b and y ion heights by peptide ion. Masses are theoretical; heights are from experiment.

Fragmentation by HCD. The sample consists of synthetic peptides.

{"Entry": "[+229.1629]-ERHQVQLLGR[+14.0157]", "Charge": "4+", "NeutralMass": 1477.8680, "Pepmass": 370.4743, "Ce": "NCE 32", "ms2": {"504.283": [100, "b_6++"], "390.719": [89, "b_4++"], "246.156": [82, "y_2"], "359.240": [77, "y_3"], "440.254": [63, "b_5++"], "326.690": [34, "b_3++"], "472.324": [29, "y_4"], "189.135": [20, "y_1"], "260.815": [10, "b_4+++"], "515.314": [10, "b_2"], "560.825": [8, "b_7++"], "336.524": [6, "b_6+++"], "293.838": [5, "b_5+++"], "258.161": [4, "b_2++"], "600.383": [4, "y_5"], "180.124": [3, "y_3++"], "652.373": [2, "b_3"], "780.431": [2, "b_4"], "879.500": [2, "b_5"], "482.788": [1, "y_8++"], "1007.558": [1, "b_6"]}}

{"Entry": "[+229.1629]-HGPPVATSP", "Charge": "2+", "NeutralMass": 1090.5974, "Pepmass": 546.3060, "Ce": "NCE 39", "ms2": {"359.216": [100, "b_5++"], "424.251": [87, "b_2"], "116.071": [81, "y_1"], "203.103": [50, "y_2"], "367.229": [46, "b_1"], "394.734": [37, "b_6++"], "309.682": [28, "b_4++"], "717.424": [28, "b_5"], "788.462": [24, "b_6"], "521.303": [13, "b_3"], "889.509": [4, "b_7"], "445.258": [2, "b_7++"]}}

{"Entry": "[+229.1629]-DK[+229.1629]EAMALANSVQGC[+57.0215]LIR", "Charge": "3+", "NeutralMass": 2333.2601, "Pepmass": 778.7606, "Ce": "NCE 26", "ms2": {"609.352": [100, "b_7++"], "644.870": [85, "b_8++"], "552.810": [54, "b_6++"], "745.408": [48, "b_10++"], "746.398": [48, "y_6"], "701.892": [38, "b_9++"], "517.291": [28, "b_5++"], "794.942": [28, "b_11++"], "618.339": [23, "y_5"], "1046.541": [23, "y_9"], "858.971": [20, "b_12++"], "1117.578": [18, "y_10"], "175.119": [17, "y_1"], "932.498": [17, "y_8"], "845.466": [15, "y_7"], "416.252": [13, "b_3++"], "451.771": [10, "b_4++"], "345.197": [8, "b_1"], "1080.582": [8, "b_16++"], "1230.662": [7, "y_11"], "887.482": [6, "b_13++"], "561.318": [5, "y_4"], "967.497": [5, "b_14++"], "1301.699": [5, "y_12"], "523.774": [4, "y_9++"], "995.542": [4, "y_16++"], "288.203": [3, "y_2"], "401.287": [3, "y_3"], "1432.740": [3, "y_13"], "351.731": [2, "b_2++"]}}

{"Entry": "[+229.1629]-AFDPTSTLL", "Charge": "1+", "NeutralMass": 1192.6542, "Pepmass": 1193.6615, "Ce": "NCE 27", "ms2": {"563.303": [100, "b_3"], "1062.567": [18, "b_8"], "949.483": [14, "b_7"], "848.435": [8, "b_6"], "448.276": [7, "b_2"], "761.403": [7, "b_5"], "301.207": [5, "b_1"], "631.366": [5, "y_6"], "660.355": [2, "b_4"]}}

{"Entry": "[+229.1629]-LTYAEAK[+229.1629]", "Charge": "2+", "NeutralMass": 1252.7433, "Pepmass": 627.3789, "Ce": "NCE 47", "ms2": {"343.254": [100, "b_1"], "444.302": [91, "b_2"], "376.276": [78, "y_1"], "447.313": [60, "y_2"], "607.365": [47, "b_3"], "678.402": [36, "b_4"], "576.355": [28, "y_3"], "647.393": [24, "y_4"], "807.445": [19, "b_5"], "911.504": [16, "y_6"], "810.456": [12, "y_5"]}}